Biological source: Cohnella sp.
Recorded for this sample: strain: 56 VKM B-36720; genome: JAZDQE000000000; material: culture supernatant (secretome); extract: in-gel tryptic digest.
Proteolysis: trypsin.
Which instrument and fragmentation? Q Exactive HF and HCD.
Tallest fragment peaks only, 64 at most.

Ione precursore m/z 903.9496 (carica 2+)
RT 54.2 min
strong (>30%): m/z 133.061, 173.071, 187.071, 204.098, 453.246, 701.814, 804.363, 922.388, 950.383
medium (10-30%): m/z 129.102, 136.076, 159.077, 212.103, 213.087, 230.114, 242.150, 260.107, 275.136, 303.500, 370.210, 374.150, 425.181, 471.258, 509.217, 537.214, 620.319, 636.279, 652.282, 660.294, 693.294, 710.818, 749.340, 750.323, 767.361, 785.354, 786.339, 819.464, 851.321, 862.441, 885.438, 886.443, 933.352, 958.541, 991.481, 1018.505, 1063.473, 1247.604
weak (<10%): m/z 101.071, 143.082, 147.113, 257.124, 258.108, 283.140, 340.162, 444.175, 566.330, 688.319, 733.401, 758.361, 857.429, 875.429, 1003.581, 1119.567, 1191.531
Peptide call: ADDPANGYALPYIEAVK - very likely, 90%
Elemental formula: C82H123N19O27; Calculated mass: 1805.8836 Da; Mass error: +0.6 ppm; Intensity explained: 9%; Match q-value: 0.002; Protein match: S-layer homology domain-containing protein (KB449_29980, A0ABT6TQS4); Measured neutral mass: 1805.885 Da; Order not fixed by the main ion series: A1-D2, D3-Y8, A9-L10, P11-V16
Matched peaks:
187.071 → b2
129.102 → y1-H2O
819.464 → y7
136.076 → immonium Y
159.077 → a2
147.113 → y1
1003.581 → y9